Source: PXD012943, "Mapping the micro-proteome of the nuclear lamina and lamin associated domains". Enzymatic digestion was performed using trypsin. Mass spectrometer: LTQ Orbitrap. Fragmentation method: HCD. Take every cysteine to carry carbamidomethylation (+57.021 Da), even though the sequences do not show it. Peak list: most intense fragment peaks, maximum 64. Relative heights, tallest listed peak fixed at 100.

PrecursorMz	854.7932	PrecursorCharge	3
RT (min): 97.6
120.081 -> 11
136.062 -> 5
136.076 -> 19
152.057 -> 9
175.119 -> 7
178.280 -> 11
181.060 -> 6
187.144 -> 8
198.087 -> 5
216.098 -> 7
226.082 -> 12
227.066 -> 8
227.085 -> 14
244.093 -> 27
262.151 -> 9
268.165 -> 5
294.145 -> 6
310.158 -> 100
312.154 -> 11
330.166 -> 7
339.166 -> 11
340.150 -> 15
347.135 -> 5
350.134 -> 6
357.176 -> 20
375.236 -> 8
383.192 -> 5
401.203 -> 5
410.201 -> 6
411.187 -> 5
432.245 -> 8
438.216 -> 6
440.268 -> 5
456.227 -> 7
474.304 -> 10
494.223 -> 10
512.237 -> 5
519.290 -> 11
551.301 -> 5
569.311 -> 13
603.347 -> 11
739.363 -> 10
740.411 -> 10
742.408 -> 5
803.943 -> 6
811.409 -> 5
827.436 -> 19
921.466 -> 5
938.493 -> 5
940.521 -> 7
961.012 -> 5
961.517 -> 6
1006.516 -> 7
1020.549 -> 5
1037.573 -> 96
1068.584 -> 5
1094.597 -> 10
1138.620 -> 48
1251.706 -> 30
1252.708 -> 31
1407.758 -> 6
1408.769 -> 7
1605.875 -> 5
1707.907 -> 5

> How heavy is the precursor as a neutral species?
2561.358 Da, the result of (m/z minus 1.00728) times 3.

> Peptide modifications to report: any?
Yes, it bears biotinylation on K10.

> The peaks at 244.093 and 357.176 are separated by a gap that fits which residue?
The distance between the peaks is 113.083, which fits the residue mass of leucine or isoleucine (L/I), 113.084.

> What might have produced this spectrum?
QDLATLDVTK[Biotin]LTPLSHEVISR
Match probability: 0.90

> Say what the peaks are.
y9 (1037.573), y10 (1138.620), y11 iso1 (1252.708), y11 (1251.706), b2 (244.093), b3 (357.176), y7 (827.436), b3-NH3 (340.150), int(TK[Biotin]L) (569.311), b2-H2O (226.082), int(TLD-H2O) (312.154), y9++ (519.290), y5 (603.347), b3-H2O (339.166), y6 (740.411), b7-H2O (739.363), y18-H2O++ (1094.597), y4 (474.304), y2 (262.151), y3 (375.236), b2-NH3 (227.066), int(TK[Biotin]) (456.227), a2 (216.098), int(TLD) (330.166), y1 (175.119), y8 (940.521), y15++ iso1 (961.517), b4-H2O (410.201), int(TK[Biotin]-H2O) (438.216), y12 (1605.875), y9-NH3 (1020.549), int(TK[Biotin]L-H2O) (551.301), int(DLAT) (401.203), b4-NH3 (411.187), b5-NH3 (512.237), y15++ (961.012)